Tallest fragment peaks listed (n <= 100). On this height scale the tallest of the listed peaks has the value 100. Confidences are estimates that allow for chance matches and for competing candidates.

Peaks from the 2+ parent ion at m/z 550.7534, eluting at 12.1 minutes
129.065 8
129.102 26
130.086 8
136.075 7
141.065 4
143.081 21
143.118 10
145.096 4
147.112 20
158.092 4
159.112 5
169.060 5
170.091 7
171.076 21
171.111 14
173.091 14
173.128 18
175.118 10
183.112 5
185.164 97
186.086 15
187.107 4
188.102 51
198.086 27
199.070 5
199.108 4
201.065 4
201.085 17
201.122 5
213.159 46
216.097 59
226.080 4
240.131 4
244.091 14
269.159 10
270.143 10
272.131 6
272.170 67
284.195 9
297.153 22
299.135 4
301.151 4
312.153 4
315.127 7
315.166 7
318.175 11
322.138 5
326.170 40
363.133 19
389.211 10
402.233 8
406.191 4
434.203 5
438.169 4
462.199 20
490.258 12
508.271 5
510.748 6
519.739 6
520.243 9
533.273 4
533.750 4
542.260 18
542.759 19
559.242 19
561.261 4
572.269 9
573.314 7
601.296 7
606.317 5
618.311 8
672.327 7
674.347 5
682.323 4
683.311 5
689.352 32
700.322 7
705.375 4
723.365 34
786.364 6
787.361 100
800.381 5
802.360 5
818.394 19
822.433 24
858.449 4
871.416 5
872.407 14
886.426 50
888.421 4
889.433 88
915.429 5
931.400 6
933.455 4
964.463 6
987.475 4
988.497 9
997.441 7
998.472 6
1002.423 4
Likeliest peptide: ANENIGDDPR
Certainty: 90%
Chemical formula: C43H69N15O19; Intensity explained: 11%; Backbone bonds with an ion: 6 of 9; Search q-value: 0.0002; Organism: Caenorhabditis elegans; Measured neutral mass: 1099.492 Da; Residues whose order the peaks leave open: A1-N2, G6-D8
Peak annotations: 272.170 y2; 559.242 y5; 542.260 b5; 186.086 b2; 175.118 y1; 672.327 y6; 315.127 b3; 786.364 y7; 169.060 b2-NH3; 915.429 y8; 158.092 a2

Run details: In terms of species, the sample is from Caenorhabditis elegans. enzyme=trypsin. Acquired on Orbitrap Exploris 480 with HCD.